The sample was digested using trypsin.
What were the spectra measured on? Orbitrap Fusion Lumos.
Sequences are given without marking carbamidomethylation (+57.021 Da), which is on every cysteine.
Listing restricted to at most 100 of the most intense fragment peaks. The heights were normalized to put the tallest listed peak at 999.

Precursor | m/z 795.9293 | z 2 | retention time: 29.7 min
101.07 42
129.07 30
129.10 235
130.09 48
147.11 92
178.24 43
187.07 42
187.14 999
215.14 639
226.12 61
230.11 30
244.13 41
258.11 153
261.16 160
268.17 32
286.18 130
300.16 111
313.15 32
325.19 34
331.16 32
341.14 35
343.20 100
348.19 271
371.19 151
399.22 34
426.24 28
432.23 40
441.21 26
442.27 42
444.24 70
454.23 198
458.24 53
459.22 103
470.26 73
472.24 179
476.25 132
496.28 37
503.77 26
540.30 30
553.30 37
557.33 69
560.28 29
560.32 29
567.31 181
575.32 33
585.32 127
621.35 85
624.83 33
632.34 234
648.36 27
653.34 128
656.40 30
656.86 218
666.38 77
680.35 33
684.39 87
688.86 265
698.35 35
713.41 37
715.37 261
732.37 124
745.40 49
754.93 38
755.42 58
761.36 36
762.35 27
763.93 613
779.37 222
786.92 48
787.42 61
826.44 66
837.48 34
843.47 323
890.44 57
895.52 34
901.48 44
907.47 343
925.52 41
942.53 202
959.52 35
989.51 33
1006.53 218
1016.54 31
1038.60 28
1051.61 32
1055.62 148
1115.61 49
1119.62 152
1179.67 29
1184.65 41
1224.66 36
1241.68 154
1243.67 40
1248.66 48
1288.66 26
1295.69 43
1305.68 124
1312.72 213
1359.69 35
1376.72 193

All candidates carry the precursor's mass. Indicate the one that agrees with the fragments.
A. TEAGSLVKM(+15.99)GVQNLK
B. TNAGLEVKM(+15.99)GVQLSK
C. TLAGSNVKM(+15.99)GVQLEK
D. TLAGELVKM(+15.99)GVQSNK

Answer: D (TLAGELVKM(+15.99)GVQSNK). Matches among the b and y ions: 2 for A, 2 for B, 11 for C and 29 for D.

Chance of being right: 0.99
Labelled peaks:
Q immonium 101.07
int AG 129.07
y1-H2O 129.10
y1-NH3 130.09
y1 147.11
int GE 187.07
a2 187.14
b2 215.14
y2-NH3 244.13
int AGE 258.11
y2 261.16
b3-H2O 268.17
b3 286.18
int GEL 300.16
b4-H2O 325.19
y3-NH3 331.16
b4 343.20
y3 348.19
int LAGE 371.19
int GELV 399.22
int VKM(+15.99)G 432.23
a5 444.24
y4-H2O 458.24
y4-NH3 459.22
b5 472.24
y4 476.25
y9^2 503.77
a6 557.33
y10^2 560.32
b6-H2O 567.31
y5 575.32
b6 585.32
y12-CH4SO^2 621.35
y11^2 624.83
y6 632.34
y12^2 653.34
a7 656.40
y13-CH4SO^2 656.86
b7-H2O 666.38
y13-NH3^2 680.35
b7 684.39
y13^2 688.86
y14-CH4SO^2 713.41
y7-CH4SO 715.37
y14^2 745.40
y7-H2O 761.36
y7-NH3 762.35
parent-CH4SO^2 763.93
y7 779.37
parent-H2O^2 786.92
parent-NH3^2 787.42
y8-CH4SO 843.47
y8-NH3 890.44
b9-CH4SO 895.52
y8 907.47
y9-CH4SO 942.53
b9 959.52
y9-NH3 989.51
y9 1006.53
b10 1016.54
b11-CH4SO 1051.61
y10-CH4SO 1055.62
b11 1115.61
y10 1119.62
b12-CH4SO 1179.67
y12-CH4SO 1241.68
b12 1243.67
y11 1248.66
y12-NH3 1288.66
y12 1305.68
y13-CH4SO 1312.72
y13-NH3 1359.69
y13 1376.72